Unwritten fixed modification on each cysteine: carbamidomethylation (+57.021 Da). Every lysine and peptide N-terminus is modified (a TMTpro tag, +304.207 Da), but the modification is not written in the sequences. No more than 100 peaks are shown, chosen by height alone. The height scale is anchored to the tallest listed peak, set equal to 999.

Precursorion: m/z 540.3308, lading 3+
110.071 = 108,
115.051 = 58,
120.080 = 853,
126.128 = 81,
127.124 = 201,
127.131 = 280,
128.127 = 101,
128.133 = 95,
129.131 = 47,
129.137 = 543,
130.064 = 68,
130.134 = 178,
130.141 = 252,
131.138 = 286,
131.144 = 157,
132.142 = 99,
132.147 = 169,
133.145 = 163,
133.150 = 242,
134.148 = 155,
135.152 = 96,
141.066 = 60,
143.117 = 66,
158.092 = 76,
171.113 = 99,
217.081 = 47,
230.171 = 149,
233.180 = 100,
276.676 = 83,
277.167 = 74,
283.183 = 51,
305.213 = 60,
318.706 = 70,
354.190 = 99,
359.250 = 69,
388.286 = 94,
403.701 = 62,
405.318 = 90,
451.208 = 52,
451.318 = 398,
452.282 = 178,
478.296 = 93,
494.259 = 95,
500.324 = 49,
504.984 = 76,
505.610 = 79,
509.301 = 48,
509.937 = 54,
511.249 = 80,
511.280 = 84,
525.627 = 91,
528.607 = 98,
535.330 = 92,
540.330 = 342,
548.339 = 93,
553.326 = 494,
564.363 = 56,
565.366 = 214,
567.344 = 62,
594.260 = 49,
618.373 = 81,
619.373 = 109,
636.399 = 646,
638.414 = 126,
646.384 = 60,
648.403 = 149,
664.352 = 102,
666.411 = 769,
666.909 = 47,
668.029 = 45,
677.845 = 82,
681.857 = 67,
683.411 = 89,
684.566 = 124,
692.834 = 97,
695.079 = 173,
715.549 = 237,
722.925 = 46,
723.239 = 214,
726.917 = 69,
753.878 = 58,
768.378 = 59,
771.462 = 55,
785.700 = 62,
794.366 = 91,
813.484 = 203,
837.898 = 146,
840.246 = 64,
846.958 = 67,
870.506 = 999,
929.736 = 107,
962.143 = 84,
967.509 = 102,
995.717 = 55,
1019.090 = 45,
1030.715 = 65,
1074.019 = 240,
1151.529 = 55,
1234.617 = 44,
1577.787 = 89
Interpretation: FTLFGIANK
Conf.: 99%
Formula: C65[13C]14H125N13[15N]4O18 | Calculated monoisotopic mass: 1617.9740 Da | Mass error: -2.1 ppm | Backbone bonds with an ion: 8 of 8 | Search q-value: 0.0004 | Taxon: Homo sapiens | Measured neutral mass: 1617.971 Da | Residues the ladder does not order: none
Identified fragments:
* 451.32 = y1
* 565.37 = y2
* 283.18 = y2²⁺
* 636.40 = y3
* 318.71 = y3²⁺
* 452.28 = b1
* 553.33 = b2
* 666.41 = b3
* 813.48 = b4
* 870.51 = b5
* 548.34 = y2-NH3
* 619.37 = y3-NH3
* 535.33 = b2-H2O
* 648.40 = b3-H2O
* 638.41 = a3
* 540.33 = p³⁺
* 143.12 = internal GI-CO
* 171.11 = internal GI
* 120.08 = immonium F
* 305.21 = intact tag
* 126.13 = tag reporter
* 127.12 = tag reporter
* 127.13 = tag reporter
* 128.13 = tag reporter
* 128.13 = tag reporter
* 129.13 = tag reporter
* 129.14 = tag reporter
* 130.13 = tag reporter
* 130.14 = tag reporter
* 131.14 = tag reporter
* 131.14 = tag reporter
* 132.14 = tag reporter
* 132.15 = tag reporter
* 133.15 = tag reporter
* 133.15 = tag reporter
* 134.15 = tag reporter
* 135.15 = tag reporter

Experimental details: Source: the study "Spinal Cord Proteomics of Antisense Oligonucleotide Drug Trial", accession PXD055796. Source species: Homo sapiens. Sample details: run type: fraction series; material: spinal cord tissue; extract: high-pH reversed-phase peptide fraction; fraction: 58. Protease for the digest: trypsin. The fragmentation method was HCD, and the measurements were made on Orbitrap Astral.